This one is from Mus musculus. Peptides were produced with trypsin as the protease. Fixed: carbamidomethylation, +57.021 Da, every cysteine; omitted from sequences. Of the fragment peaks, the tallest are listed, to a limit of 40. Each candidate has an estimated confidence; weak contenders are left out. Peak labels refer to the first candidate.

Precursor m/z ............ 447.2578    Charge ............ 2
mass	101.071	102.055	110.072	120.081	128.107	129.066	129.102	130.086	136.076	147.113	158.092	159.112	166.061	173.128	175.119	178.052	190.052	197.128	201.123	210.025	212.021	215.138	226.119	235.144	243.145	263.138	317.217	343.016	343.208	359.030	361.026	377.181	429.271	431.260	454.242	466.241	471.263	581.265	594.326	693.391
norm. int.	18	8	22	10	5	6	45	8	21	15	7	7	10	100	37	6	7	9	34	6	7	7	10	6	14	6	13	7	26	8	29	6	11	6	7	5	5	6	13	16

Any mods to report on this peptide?
None to report.

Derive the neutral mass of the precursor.
892.501 Da, which is the difference m/z − 1.00728 multiplied by 2.

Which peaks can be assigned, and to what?
y3 (317.217), y4 (431.260), y5 (594.326), y6 (693.391), b2 (201.123), a2 (173.128), VYN internal (377.181), imm(Y) (136.076)

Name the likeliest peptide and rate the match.
1. TVVYNKGL - 0.99

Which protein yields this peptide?
Sideroflexin-5 (Sfxn5, Q925N0), residues 335 to 342.

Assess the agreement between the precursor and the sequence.
The theoretical value, m/z 447.2582, yields a relative error of -0.9 ppm.

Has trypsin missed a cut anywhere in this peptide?
1, C-terminal to K6.